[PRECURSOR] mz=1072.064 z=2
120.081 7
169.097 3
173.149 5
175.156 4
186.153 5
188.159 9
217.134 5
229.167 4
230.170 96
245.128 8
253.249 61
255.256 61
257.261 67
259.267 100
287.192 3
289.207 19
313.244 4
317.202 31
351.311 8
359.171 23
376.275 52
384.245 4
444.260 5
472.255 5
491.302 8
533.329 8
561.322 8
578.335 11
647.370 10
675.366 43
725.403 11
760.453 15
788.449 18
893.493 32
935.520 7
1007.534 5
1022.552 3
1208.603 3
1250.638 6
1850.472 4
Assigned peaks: 120.08 -> F immonium, 230.17 -> whole tag, 289.21 -> a1, 317.20 -> b1, 359.17 -> internal-PFN, 376.28 -> y1, 472.26 -> internal-PFNI, 491.30 -> y2, 533.33 -> a3, 561.32 -> b3, 578.34 -> y3, 647.37 -> a4, 675.37 -> b4, 725.40 -> y4, 760.45 -> a5, 788.45 -> b5, 893.49 -> y6, 935.52 -> b6, 1007.53 -> y7, 1022.55 -> b7, 1208.60 -> y9, 1250.64 -> b9
Possible sequences:
  (+229.16)-SPFNIFSNNPAFSN(+0.98)K(+229.16) - 0.99
Modifications: a TMT 6/10/11-plex tag on the N-terminus, deamidation on N14 and a TMT 6/10/11-plex tag on K15
Calculated monoisotopic mass: 2142.1151 Da
Bonds covered: 12 of 14
Protein match: p54 protein (p54, O49927)
Residues: 289-303
Taxon: Pisum sativum
Order not fixed by the main ion series: P2-F3, P10-A11

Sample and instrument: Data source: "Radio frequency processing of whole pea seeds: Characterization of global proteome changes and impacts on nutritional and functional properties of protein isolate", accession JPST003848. The sample was sourced from Lathyrus oleraceus subsp. oleraceus. Experimental condition: material: seed protein isolate. The protein sample was treated with trypsin for digestion. The experiment used Q Exactive as its mass spectrometer.